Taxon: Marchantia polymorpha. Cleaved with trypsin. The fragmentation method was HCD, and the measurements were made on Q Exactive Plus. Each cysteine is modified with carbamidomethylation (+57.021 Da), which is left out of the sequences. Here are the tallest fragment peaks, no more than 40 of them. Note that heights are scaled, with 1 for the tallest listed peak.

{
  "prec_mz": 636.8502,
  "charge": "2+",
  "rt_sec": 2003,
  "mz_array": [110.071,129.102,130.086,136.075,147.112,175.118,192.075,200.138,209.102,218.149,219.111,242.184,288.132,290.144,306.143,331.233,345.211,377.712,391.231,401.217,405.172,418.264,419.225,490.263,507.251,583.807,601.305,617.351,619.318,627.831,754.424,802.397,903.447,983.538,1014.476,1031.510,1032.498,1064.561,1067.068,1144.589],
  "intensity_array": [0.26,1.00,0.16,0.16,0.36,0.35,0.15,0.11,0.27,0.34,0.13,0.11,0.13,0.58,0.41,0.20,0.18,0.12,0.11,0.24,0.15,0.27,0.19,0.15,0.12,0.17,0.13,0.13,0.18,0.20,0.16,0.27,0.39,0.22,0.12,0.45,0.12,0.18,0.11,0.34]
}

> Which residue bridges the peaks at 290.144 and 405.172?
With a residue mass of 115.027, aspartate (D) matches the gap of 115.028.

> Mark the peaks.
175.118,y(1)
242.184,b(2)
290.144,y(2)
405.172,y(3)
507.251,y(9)-H2O^2
627.831,parent-H2O^2
802.397,y(7)
903.447,y(8)
983.538,b(9)
1014.476,y(9)-NH3
1031.510,y(9)
1144.589,y(10)

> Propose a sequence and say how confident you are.
KLQTGQVLDDR
Estimated confidence: 99%

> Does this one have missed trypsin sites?
Yes, 1; the enzyme did not cut after K1.

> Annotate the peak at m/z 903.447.
The ion y(8) gives the peak at m/z 903.447; it corresponds to the last 8 residues (TGQVLDDR), charge 1+.

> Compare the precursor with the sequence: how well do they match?
Using the theoretical m/z of 636.8490, one obtains an error of +1.9 ppm.

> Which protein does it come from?
Branchpoint-bridging protein (AXG93_3873s1390, A0A176VJT5), residues 278 to 288; the same sequence is also encoded elsewhere (other genes: 1).